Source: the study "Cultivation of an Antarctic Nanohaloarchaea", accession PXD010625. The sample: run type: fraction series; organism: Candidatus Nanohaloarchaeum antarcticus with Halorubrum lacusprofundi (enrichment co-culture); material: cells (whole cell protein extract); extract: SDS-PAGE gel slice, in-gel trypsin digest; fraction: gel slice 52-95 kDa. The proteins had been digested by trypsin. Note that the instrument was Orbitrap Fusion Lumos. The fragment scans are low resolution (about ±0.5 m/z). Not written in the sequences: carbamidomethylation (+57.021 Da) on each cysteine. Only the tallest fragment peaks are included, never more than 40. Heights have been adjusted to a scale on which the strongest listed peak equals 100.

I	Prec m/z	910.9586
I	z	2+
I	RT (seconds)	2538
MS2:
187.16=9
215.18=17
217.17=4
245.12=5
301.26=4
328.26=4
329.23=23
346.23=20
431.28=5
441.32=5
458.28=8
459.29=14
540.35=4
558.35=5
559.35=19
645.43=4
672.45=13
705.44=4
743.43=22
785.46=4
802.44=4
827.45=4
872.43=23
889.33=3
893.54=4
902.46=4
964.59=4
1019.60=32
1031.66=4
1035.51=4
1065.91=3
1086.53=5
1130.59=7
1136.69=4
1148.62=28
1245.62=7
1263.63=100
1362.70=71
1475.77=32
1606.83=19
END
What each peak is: y3 +PGR 329.23 | y4 +E 458.28 | y5 +T 559.35 | y6 +I 672.45 | y7 +A 743.43 | y8 +E 872.43 | y9 +F 1019.60 | y10 +E 1148.62 | y11 +D 1263.63 | y12 +V 1362.70 | y13 +L 1475.77 | y14 +M 1606.83 | b2 +TL 215.18 | b3 +M 346.23 | b4 +L 459.29 | b5 +V 558.35 | b7 +DE 802.44 | y10-H2O 1130.59 | y11-H2O 1245.62 | b3-H2O 328.26 | b5-H2O 540.35 | b7-NH3 785.46 | a2 187.16 | a4 431.28 | a6 645.43
Matches:
#1 TLMLVDEFEAITEPGR: almost certain
Elemental formula: C80H129N19O27S | Calculated monoisotopic mass: 1819.9026 Da | Error: +0.0 ppm | Intensity explained: 89% | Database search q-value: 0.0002 | Observed mass: 1819.903 Da